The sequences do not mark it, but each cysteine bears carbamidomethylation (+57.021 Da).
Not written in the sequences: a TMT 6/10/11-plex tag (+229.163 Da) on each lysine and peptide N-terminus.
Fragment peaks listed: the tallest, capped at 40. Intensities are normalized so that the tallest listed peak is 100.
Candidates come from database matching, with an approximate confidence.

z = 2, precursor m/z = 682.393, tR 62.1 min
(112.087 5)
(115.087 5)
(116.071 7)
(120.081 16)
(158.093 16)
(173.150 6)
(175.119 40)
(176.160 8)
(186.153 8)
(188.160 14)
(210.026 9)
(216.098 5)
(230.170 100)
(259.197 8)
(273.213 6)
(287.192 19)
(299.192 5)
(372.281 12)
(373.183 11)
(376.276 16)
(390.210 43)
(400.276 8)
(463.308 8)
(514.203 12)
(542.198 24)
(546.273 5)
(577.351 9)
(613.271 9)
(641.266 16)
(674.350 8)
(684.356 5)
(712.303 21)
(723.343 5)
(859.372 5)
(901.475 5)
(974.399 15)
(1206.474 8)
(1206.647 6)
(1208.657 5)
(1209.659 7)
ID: GLCGGINSK (confident)
Formula: C52[13C]8H104N14[15N]2O17S
Theoretical neutral mass: 1362.7695 Da
Matched intensity: 36%
Bonds covered: 6 of 8
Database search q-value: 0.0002
Protein match: F-ATPase gamma subunit (EMIHUDRAFT_352634, R1EZT6)
Residues: 79-87
Protein's organism: Emiliania huxleyi
Marked peaks: 376.276 -> y1+, 463.308 -> y2+, 577.351 -> y3+, 287.192 -> b1+, 400.276 -> b2+, 674.350 -> b5+, 901.475 -> b7+, 259.197 -> a1+, 372.281 -> a2+, 230.170 -> whole tag

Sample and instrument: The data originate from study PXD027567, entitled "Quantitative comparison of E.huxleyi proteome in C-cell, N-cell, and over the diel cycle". The sample analysed here came from Emiliania huxleyi. enzyme=trypsin. Note that the data were acquired on Q Exactive HF with HCD fragmentation.